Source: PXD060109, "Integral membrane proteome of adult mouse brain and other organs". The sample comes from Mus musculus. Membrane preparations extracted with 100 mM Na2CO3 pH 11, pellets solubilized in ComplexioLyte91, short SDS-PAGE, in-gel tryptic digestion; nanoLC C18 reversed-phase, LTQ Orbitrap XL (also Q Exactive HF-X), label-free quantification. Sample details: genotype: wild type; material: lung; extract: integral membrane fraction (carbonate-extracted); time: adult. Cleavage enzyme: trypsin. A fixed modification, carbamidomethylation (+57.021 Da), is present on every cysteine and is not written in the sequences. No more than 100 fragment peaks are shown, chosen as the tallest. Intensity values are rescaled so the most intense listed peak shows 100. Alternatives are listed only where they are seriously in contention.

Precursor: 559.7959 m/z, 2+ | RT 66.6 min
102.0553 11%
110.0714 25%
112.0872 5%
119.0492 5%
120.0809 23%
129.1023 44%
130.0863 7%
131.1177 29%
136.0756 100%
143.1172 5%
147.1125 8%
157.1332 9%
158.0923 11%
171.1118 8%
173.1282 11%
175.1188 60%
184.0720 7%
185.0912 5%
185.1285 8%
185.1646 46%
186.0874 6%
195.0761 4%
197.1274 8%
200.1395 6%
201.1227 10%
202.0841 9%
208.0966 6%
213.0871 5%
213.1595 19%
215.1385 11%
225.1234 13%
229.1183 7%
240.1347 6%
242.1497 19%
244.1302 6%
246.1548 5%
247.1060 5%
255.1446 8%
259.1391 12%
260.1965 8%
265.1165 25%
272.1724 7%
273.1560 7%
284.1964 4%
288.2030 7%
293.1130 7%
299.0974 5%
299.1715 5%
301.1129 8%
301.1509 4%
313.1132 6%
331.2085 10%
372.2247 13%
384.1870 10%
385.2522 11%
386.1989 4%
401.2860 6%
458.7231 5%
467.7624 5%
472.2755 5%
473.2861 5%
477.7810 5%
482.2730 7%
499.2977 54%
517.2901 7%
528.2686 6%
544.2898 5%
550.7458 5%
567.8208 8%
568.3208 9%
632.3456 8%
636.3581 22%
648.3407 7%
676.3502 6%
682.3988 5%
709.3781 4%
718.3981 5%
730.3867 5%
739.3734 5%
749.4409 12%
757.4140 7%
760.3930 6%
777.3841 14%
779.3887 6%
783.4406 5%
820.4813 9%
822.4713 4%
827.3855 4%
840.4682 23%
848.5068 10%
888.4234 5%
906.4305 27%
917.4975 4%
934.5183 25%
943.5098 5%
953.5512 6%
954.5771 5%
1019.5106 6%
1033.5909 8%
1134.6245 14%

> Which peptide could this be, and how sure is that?
VLETDPAFAR (firm)

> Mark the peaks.
y1 at 175.1188, y2 at 246.1548, y6 at 676.3502, y7 at 777.3841, y8 at 906.4305, y9 at 1019.5106, b2 at 213.1595, y1-17 at 158.0923, y5-17 at 544.2898, y8-18 at 888.4234, a2 at 185.1646, Imm-E at 102.0553, Imm-R-17 at 112.0872, Imm-F at 120.0809
Another precursor seems to contribute: LQGSGVTVNALHPGVAR [z=3] - b2 at 242.1497, b3 at 299.1715, y5 at 499.2977, y6 at 636.3581, y7 at 749.4409, y8 at 820.4813, y9 at 934.5183, y10 at 1033.5909